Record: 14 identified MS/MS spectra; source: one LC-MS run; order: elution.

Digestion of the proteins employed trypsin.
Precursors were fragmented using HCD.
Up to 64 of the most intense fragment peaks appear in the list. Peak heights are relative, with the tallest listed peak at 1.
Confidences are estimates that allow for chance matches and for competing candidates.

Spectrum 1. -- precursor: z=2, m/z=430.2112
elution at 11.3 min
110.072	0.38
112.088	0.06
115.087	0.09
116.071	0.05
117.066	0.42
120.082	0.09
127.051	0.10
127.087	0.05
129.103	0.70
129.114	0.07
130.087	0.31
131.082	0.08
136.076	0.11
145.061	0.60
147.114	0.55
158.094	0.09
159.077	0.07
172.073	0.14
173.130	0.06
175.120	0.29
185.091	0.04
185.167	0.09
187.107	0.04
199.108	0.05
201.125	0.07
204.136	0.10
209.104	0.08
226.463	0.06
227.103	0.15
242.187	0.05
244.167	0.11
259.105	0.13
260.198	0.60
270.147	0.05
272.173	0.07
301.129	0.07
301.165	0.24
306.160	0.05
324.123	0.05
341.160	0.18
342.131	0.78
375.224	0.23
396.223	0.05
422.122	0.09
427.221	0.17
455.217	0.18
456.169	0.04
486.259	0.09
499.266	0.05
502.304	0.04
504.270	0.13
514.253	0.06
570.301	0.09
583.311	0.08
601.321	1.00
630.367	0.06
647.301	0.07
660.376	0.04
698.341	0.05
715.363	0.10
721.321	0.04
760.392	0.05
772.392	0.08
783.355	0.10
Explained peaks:
m/z 117.066: a2
m/z 127.051: b2-H2O
m/z 129.103: y1-H2O
m/z 130.087: y1-NH3
m/z 145.061: b2
m/z 147.114: y1
m/z 172.073: int. GN
m/z 199.108: int. PE-CO
m/z 227.103: int. PE
m/z 242.187: y2-H2O
m/z 259.105: b3
m/z 260.198: y2
m/z 301.165: y5²⁺
m/z 324.123: int. PED-H2O
m/z 342.131: int. PED
m/z 375.224: y3
m/z 455.217: int. PEDL
m/z 486.259: y4-H2O
m/z 504.270: y4
m/z 583.311: y5-H2O
m/z 601.321: y5
m/z 698.341: y6-NH3
m/z 715.363: y6
m/z 772.392: y7
Putative peptide: SGNPEDLK, 0.99

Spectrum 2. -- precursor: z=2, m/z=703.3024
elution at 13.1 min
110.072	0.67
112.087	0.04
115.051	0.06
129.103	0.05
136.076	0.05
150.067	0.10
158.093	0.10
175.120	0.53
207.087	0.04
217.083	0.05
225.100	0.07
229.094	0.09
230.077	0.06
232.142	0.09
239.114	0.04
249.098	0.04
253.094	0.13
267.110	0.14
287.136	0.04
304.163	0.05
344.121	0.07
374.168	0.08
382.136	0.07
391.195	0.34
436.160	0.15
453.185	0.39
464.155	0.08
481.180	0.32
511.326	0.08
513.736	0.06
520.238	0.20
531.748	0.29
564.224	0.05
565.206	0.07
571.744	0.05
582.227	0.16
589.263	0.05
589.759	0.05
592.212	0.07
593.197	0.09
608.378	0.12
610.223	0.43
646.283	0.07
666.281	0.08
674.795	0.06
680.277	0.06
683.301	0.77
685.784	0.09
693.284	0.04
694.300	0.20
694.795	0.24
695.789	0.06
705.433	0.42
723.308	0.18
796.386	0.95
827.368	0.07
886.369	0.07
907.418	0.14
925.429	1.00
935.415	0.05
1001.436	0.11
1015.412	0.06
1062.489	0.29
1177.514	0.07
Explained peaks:
m/z 110.072: imm. H
m/z 112.087: imm. R-NH3
m/z 115.051: b2
m/z 136.076: imm. Y
m/z 158.093: y1-NH3
m/z 175.120: y1
m/z 217.083: int. ES
m/z 225.100: int. DH-CO
m/z 229.094: b3
m/z 230.077: int. ND
m/z 239.114: int. HE-CO
m/z 249.098: int. HE-H2O
m/z 253.094: int. DH
m/z 267.110: int. HE
m/z 287.136: y2-NH3
m/z 304.163: y2
m/z 344.121: b4
m/z 374.168: y3-NH3
m/z 382.136: int. DHE
m/z 391.195: y3
m/z 453.185: a5
m/z 464.155: b5-NH3
m/z 481.180: b5
m/z 520.238: y4
m/z 531.748: y8²⁺
m/z 582.227: a6
m/z 589.263: y9²⁺
m/z 589.759: y9²⁺ isotope
m/z 592.212: b6-H2O
m/z 593.197: b6-NH3
m/z 610.223: b6
m/z 646.283: y10²⁺
m/z 666.281: y5-NH3
m/z 674.795: y11²⁺
m/z 683.301: y5
m/z 694.300: precursor-H2O²⁺
m/z 694.795: precursor-NH3²⁺
m/z 723.308: b7
m/z 796.386: y6
m/z 886.369: b8
m/z 907.418: y7-H2O
m/z 925.429: y7
m/z 1015.412: b9
m/z 1062.489: y8
m/z 1177.514: y9
Putative peptide: GGNDHEIYESER, 0.99

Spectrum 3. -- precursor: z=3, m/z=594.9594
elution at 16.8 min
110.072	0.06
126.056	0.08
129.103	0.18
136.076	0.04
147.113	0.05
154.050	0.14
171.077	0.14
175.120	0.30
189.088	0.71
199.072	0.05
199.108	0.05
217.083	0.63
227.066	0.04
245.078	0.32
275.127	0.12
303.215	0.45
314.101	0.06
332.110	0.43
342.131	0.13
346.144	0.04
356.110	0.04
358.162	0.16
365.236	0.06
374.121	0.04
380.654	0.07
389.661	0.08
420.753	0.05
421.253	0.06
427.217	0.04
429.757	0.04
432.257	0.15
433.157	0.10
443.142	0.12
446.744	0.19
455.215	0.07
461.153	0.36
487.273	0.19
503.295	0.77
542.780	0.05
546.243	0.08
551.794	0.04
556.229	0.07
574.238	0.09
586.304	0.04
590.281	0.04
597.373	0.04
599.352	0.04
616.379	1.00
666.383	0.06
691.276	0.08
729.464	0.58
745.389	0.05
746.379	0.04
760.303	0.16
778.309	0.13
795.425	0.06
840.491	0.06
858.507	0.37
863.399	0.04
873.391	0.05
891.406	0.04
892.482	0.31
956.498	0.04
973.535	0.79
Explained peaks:
m/z 110.072: imm. H
m/z 129.103: y1-H2O
m/z 136.076: imm. Y
m/z 147.113: y1
m/z 275.127: b2
m/z 346.144: b6²⁺
m/z 380.654: b7-H2O²⁺
m/z 389.661: b7²⁺
m/z 446.744: y7²⁺
m/z 666.383: y5
m/z 691.276: b6
m/z 760.303: b7-H2O
m/z 778.309: b7
m/z 795.425: y6
m/z 863.399: a8
m/z 873.391: b8-H2O
m/z 891.406: b8
m/z 892.482: y7
Putative peptide: HHETGESLPEDIYKK, 0.90

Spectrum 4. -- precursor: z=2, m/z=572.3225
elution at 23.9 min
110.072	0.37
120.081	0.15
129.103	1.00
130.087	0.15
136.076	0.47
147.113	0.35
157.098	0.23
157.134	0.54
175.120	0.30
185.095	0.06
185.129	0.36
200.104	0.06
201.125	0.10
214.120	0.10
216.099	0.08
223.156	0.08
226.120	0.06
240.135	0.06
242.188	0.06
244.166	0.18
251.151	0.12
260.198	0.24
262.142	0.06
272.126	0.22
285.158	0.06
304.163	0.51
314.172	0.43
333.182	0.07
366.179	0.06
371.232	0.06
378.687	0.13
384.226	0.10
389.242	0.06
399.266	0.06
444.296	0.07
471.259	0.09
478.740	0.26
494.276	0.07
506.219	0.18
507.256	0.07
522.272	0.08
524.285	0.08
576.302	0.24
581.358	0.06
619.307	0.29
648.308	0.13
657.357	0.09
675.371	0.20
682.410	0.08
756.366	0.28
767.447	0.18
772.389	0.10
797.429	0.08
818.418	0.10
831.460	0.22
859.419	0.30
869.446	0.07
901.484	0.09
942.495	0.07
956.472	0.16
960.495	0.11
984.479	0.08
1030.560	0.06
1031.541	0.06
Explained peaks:
m/z 129.103: y1-H2O
m/z 130.087: y1-NH3
m/z 147.113: y1
m/z 157.134: a2
m/z 185.129: b2
m/z 262.142: y2
m/z 285.158: int. QGV
m/z 333.182: y3
m/z 384.226: int. QGVV
m/z 471.259: y10-H2O²⁺
m/z 576.302: y6
m/z 657.357: y7-H2O
m/z 675.371: y7
m/z 831.460: y9
m/z 942.495: y10-NH3
m/z 1030.560: y11
Putative peptide: IAQGVVGSVADK, 0.99
Probable second peptide in the scan: ALPSDNGPLEK (2+), giving y3 389.242, y7 772.389, y8 859.419, y9 956.472

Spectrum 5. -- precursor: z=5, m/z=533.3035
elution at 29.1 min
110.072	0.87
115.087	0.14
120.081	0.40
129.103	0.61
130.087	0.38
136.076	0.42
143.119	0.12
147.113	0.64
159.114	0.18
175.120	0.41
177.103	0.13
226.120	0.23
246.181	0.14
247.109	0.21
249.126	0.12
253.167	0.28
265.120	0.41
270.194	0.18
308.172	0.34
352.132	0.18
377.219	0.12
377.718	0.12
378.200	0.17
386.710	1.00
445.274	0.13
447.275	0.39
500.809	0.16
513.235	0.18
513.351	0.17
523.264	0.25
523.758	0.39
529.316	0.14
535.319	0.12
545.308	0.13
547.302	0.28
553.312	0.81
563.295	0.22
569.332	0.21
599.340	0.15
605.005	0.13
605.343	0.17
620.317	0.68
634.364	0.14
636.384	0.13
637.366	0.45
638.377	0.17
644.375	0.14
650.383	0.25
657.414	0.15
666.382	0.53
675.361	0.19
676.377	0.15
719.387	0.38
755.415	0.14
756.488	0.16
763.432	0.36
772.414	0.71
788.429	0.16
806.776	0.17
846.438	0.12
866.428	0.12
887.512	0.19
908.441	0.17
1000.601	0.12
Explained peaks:
m/z 110.072: imm. H
m/z 129.103: y1-H2O
m/z 130.087: y1-NH3
m/z 136.076: imm. Y
m/z 147.113: y1
m/z 175.120: b3-H2O²⁺
m/z 246.181: y2
m/z 253.167: b2-NH3
m/z 270.194: b2
m/z 377.219: b7²⁺
m/z 553.312: b5
m/z 569.332: y9²⁺
m/z 637.366: y16³⁺
m/z 650.383: b12²⁺
m/z 666.382: precursor⁴⁺
m/z 676.377: int. PRPVPE
m/z 763.432: b14²⁺
m/z 887.512: y7
m/z 1000.601: y8
Putative peptide: LRPGEISPPRPVPEHIQRPPYVK, 0.99

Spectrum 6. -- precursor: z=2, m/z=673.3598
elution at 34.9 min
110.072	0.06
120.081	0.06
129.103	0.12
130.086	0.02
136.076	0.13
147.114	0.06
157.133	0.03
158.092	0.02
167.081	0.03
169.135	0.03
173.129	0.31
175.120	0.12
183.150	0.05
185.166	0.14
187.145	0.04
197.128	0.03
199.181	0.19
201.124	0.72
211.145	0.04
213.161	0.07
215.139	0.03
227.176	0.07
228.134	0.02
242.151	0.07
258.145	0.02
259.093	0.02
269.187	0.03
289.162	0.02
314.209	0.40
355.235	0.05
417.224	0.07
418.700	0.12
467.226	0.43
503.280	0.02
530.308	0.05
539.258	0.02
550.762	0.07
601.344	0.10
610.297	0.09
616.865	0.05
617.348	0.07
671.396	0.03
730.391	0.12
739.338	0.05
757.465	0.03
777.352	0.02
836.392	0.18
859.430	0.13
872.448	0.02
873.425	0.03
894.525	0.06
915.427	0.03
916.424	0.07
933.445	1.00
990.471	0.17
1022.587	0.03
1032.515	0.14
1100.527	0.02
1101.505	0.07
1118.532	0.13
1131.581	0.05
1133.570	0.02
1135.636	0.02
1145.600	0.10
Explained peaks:
m/z 136.076: imm. Y
m/z 158.092: y1-NH3
m/z 169.135: int. VP-CO
m/z 173.129: a2
m/z 175.120: y1
m/z 185.166: int. VI-CO
m/z 197.128: int. VP
m/z 201.124: b2
m/z 213.161: int. VI
m/z 314.209: b3
m/z 418.700: y8²⁺
m/z 467.226: y9²⁺
m/z 539.258: y5
m/z 610.297: y6
m/z 739.338: y7
m/z 836.392: y8
m/z 915.427: y9-H2O
m/z 916.424: y9-NH3
m/z 933.445: y9
m/z 1032.515: y10
m/z 1145.600: y11
Putative peptide: TVIVPPEAGYGSR, 0.99
Probable second peptide in the scan: IIQMEEAIQNR (2+), giving b2 227.176, y2 289.162, b3 355.235, y3 417.224, y4 530.308, y5 601.344, y6 730.391, y7 859.430, y8 990.471, y9 1118.532

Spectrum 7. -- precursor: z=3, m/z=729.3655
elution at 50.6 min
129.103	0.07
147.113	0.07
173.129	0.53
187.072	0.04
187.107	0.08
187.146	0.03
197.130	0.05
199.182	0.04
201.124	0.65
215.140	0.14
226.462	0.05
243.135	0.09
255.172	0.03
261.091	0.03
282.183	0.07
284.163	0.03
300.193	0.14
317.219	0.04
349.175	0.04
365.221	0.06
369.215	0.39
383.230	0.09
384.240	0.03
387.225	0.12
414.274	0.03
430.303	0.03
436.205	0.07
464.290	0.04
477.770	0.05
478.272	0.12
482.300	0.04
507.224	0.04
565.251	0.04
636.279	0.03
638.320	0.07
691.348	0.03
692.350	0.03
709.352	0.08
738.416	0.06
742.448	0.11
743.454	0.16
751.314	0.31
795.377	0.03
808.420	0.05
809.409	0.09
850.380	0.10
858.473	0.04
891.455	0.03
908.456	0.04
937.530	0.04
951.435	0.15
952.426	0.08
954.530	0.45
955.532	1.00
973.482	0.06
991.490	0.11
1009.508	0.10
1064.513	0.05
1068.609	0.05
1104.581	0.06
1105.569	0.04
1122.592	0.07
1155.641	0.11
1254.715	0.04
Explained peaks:
m/z 129.103: y1-H2O
m/z 147.113: y1
m/z 215.140: a2
m/z 243.135: b2
m/z 349.175: y3
m/z 436.205: y4
m/z 565.251: y5
m/z 751.314: y7
m/z 850.380: y8
m/z 908.456: b9
m/z 951.435: y9
m/z 991.490: b10-H2O
m/z 1009.508: b10
m/z 1064.513: y10
m/z 1104.581: b11-H2O
m/z 1122.592: b11
Putative peptide: ELLGSGHDVTILTVGEESSDK, 0.99

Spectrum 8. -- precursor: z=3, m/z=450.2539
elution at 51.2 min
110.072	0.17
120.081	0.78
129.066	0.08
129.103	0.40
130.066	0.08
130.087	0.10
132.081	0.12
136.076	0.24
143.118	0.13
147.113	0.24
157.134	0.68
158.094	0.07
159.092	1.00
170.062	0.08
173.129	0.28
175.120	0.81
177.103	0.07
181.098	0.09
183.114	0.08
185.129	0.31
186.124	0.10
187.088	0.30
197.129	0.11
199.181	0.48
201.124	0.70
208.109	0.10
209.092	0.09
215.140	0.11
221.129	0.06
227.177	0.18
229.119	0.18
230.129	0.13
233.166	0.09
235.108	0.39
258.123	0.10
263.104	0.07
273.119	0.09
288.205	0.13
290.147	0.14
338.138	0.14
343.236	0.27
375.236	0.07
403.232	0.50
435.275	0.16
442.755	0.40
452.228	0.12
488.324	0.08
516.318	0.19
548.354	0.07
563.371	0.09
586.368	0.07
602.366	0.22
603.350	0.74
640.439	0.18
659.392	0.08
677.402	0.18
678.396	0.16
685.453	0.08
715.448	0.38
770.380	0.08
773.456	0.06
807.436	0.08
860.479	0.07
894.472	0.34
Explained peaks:
m/z 120.081: imm. F
m/z 158.094: y1-NH3
m/z 175.120: y1
m/z 199.181: a2
m/z 227.177: b2
m/z 563.371: y4
m/z 678.396: y5
m/z 807.436: y6
m/z 894.472: y7
Putative peptide: ILDISEDFLKR, 0.98

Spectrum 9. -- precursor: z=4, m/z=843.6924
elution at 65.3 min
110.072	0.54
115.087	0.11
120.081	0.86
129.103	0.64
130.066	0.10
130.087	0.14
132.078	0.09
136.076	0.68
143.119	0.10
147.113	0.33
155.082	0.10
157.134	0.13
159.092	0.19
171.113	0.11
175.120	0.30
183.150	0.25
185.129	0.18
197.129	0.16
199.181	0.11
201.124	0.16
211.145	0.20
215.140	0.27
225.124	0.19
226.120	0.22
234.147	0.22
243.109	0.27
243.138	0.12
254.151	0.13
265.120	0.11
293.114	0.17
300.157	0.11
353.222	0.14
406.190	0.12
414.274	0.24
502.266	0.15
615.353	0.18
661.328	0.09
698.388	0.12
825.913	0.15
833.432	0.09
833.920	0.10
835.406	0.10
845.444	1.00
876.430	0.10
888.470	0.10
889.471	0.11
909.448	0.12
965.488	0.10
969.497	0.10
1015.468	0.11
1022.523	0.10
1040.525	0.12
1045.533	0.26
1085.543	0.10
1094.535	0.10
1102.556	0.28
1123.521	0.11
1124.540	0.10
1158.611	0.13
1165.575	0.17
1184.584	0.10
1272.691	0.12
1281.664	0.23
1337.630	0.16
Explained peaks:
m/z 110.072: imm. H
m/z 175.120: y1
m/z 226.120: b3
m/z 661.328: y6
m/z 825.913: y15²⁺
m/z 876.430: y16²⁺
m/z 888.470: y24³⁺
m/z 1045.533: y10
m/z 1158.611: y11
Putative peptide: AGPQLLEPIM(ox)KVEVVTPEEHLGDVIGDLNSR, 0.90

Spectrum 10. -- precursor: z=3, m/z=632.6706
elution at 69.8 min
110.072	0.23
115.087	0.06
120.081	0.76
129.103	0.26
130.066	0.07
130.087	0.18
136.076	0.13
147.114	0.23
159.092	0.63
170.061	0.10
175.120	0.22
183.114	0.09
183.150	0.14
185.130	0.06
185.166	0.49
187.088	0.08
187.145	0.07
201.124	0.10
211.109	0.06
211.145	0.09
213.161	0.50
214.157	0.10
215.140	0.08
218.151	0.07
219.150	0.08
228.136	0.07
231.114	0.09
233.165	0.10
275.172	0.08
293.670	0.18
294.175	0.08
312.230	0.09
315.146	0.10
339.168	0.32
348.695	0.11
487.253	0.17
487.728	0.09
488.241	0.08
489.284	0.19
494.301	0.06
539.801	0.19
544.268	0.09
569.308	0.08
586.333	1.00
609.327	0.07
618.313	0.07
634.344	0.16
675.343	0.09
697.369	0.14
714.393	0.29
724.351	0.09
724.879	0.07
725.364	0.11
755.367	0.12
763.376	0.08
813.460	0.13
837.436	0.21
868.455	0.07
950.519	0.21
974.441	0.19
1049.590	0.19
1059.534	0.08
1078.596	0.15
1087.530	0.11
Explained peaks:
m/z 110.072: imm. H
m/z 115.087: a2
m/z 120.081: imm. F
m/z 129.103: y1-H2O
m/z 130.087: y1-NH3
m/z 147.114: y1
m/z 159.092: imm. W
m/z 187.088: y4-NH3²⁺
m/z 275.172: y3
m/z 539.801: y10²⁺
m/z 618.313: y6
m/z 697.369: b12²⁺
m/z 755.367: y7
m/z 868.455: y8
m/z 1078.596: y10
Putative peptide: AAWQIFTPLLHDIDAGK, 0.90
Probable second peptide in the scan: VLVLLDDFSIK (2+), giving b2 213.161, b3 312.230, y4 494.301, y5 609.327, y6 724.351, y7 837.436, y8 950.519, y9 1049.590

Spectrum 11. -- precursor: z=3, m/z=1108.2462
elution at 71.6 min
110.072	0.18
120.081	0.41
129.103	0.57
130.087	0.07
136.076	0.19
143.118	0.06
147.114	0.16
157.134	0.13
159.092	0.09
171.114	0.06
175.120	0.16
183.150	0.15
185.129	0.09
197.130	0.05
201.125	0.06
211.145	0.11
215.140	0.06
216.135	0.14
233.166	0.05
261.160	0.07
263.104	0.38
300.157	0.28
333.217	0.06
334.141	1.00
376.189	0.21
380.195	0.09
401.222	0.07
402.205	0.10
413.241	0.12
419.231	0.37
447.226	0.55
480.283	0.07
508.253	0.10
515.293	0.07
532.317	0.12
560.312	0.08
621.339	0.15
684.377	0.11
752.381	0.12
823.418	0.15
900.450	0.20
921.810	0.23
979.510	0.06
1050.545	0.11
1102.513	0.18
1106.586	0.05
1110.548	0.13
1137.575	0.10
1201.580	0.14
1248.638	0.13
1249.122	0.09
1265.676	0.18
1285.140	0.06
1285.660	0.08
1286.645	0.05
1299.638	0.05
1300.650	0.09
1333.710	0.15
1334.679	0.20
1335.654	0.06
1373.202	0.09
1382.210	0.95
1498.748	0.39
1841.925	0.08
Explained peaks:
m/z 120.081: imm. F
m/z 129.103: y1-H2O
m/z 130.087: y1-NH3
m/z 143.118: int. AV-CO
m/z 147.114: y1
m/z 157.134: int. AI-CO
m/z 171.114: int. AV
m/z 183.150: int. LP-CO
m/z 185.129: int. AI
m/z 201.125: int. TV
m/z 211.145: int. LP
m/z 216.135: int. SK
m/z 263.104: b2
m/z 300.157: int. DAI
m/z 333.217: y3
m/z 334.141: b3
m/z 380.195: int. PPGQ
m/z 413.241: int. DAIL
m/z 419.231: a4
m/z 447.226: b4
m/z 480.283: y4
m/z 508.253: int. PPGQGA
m/z 532.317: a5
m/z 560.312: b5
m/z 684.377: y6
m/z 900.450: y8
m/z 1102.513: y10
m/z 1201.580: y11
m/z 1300.650: y12
m/z 1373.202: y28-H2O²⁺
m/z 1382.210: y28²⁺
m/z 1498.748: y14
m/z 1841.925: y18
Putative peptide: FDAILPPGQGAIMAVGASKPTVVSDSEGFFSVK, 0.90

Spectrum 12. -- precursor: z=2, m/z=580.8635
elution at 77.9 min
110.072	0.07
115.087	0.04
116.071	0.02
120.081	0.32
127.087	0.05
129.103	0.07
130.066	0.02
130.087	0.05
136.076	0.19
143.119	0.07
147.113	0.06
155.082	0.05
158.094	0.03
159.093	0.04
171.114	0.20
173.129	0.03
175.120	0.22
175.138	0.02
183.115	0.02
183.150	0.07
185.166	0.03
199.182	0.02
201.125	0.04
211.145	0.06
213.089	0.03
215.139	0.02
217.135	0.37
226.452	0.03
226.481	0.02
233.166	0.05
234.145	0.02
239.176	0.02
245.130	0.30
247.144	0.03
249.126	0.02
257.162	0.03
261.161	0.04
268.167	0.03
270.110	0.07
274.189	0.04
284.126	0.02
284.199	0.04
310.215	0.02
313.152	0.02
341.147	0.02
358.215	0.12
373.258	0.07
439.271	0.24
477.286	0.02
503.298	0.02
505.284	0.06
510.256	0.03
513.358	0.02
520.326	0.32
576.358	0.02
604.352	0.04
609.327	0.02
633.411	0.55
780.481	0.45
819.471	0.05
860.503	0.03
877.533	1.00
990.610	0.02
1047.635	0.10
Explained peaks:
m/z 120.081: imm. F
m/z 143.119: a2
m/z 158.094: y1-NH3
m/z 171.114: b2
m/z 175.120: y1
m/z 183.150: int. LP-CO
m/z 211.145: int. LP
m/z 217.135: int. PF-CO
m/z 233.166: int. FL-CO
m/z 245.130: int. PF
m/z 247.144: int. FV
m/z 257.162: y2-NH3
m/z 261.161: int. FL
m/z 268.167: int. GLP
m/z 274.189: y2
m/z 284.199: b3
m/z 358.215: int. LPF
m/z 373.258: y3
m/z 439.271: y7²⁺
m/z 503.298: y4-NH3
m/z 505.284: int. PFLF
m/z 520.326: y4
m/z 604.352: int. PFLFV
m/z 633.411: y5
m/z 780.481: y6
m/z 860.503: y7-NH3
m/z 877.533: y7
m/z 990.610: y8
m/z 1047.635: y9
Putative peptide: LGLPFLFVVR, 0.99

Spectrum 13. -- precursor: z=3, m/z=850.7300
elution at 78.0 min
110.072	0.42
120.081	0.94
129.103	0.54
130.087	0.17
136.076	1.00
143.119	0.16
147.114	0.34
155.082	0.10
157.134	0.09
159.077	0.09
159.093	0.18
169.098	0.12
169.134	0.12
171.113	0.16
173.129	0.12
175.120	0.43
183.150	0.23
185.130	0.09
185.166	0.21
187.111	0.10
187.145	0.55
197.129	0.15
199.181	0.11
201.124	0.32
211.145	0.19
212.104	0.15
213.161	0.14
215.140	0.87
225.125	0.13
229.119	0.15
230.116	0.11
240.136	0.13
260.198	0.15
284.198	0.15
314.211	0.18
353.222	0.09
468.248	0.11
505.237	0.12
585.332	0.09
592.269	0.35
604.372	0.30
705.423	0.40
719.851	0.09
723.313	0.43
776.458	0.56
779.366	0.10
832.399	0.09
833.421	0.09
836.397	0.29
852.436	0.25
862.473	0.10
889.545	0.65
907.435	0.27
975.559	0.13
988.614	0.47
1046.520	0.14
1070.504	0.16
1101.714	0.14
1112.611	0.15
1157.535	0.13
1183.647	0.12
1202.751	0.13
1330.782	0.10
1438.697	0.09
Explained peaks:
m/z 120.081: imm. F
m/z 136.076: imm. Y
m/z 175.120: y1
m/z 201.124: a2
m/z 229.119: b2
m/z 284.198: int. LVA
m/z 468.248: b5-H2O
m/z 505.237: y4
m/z 585.332: b6
m/z 592.269: y5
m/z 723.313: y6
m/z 836.397: y7
m/z 907.435: y8
m/z 1070.504: y9
m/z 1157.535: y10
Putative peptide: DLGSLVAFEDGTSTSYALMSSQDR, 0.90

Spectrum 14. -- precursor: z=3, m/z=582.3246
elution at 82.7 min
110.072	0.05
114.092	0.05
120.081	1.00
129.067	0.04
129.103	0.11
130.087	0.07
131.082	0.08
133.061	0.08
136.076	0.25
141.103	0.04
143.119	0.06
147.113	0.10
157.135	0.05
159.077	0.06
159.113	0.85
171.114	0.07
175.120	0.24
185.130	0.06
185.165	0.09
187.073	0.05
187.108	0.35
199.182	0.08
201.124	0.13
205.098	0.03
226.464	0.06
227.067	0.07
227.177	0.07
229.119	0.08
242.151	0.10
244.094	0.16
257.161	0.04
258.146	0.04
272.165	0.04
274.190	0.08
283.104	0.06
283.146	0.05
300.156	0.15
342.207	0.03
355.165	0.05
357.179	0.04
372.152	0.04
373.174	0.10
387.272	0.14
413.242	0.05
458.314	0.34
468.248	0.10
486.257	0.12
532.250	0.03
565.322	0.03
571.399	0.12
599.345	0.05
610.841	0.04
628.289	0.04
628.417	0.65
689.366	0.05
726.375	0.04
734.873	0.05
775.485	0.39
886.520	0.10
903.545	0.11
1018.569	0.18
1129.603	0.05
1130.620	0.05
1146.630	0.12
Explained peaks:
m/z 120.081: imm. F
m/z 143.119: int. VA-CO
m/z 157.135: int. LA-CO
m/z 159.077: int. AD-CO
m/z 159.113: a2
m/z 171.114: int. VA
m/z 175.120: y1
m/z 185.130: int. LA
m/z 187.073: int. AD
m/z 187.108: b2
m/z 199.182: int. LL-CO
m/z 201.124: int. DL-CO
m/z 205.098: int. FG
m/z 227.177: int. LL
m/z 229.119: int. DL
m/z 242.151: int. LQ
m/z 244.094: int. QD
m/z 257.161: y2-NH3
m/z 258.146: b3
m/z 274.190: y2
m/z 300.156: int. ADL
m/z 342.207: int. DLL
m/z 355.165: b4-H2O
m/z 357.179: int. LQD
m/z 372.152: int. QDQ
m/z 373.174: b4
m/z 387.272: y3
m/z 413.242: int. ADLL
m/z 458.314: y4
m/z 468.248: b5-H2O
m/z 486.257: b5
m/z 571.399: y5
m/z 599.345: b6
m/z 628.417: y6
m/z 775.485: y7
m/z 886.520: y8-NH3
m/z 903.545: y8
m/z 1018.569: y9
m/z 1129.603: y10-NH3
m/z 1146.630: y10
Putative peptide: SVADLLQDQFGLALVR, 0.99